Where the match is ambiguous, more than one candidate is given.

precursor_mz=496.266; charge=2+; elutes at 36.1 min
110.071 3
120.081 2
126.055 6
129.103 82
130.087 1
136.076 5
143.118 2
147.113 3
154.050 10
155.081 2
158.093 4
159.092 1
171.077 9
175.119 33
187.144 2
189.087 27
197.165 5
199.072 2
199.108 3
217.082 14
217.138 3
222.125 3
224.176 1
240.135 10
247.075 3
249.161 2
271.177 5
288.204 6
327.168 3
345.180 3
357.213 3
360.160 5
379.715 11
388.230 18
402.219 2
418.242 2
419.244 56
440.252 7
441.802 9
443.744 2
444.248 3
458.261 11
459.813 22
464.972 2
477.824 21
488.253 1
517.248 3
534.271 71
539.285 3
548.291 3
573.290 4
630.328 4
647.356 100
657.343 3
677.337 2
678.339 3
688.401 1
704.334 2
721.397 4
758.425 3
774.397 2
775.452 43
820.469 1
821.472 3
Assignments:
647.356: y5
534.271: y4
419.244: y3
775.452: y6
175.119: y1
189.087: a2
388.230: y6++
217.082: b2
379.715: y6-NH3++
458.261: b4
440.252: b4-H2O
288.204: y2
271.177: y2-NH3
360.160: LDM internal
158.093: y1-NH3
630.328: y5-NH3
573.290: b5
758.425: y6-NH3
345.180: b3
327.168: b3-H2O
247.075: DM internal
357.213: KLD internal
517.248: y4-NH3
199.072: b2-H2O
402.219: y3-NH3
704.334: b6
443.744: y7-H2O++
488.253: KLDM internal
Proposed peptides:
1. SEKLDMIR - 0.99
Matched intensity: 65%; Bonds covered: 6 of 7; Organism: Homo sapiens; Precursor neutral mass: 990.517 Da

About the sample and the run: Sample: Homo sapiens. Digestion protease: trypsin. Ion dissociation was performed by HCD.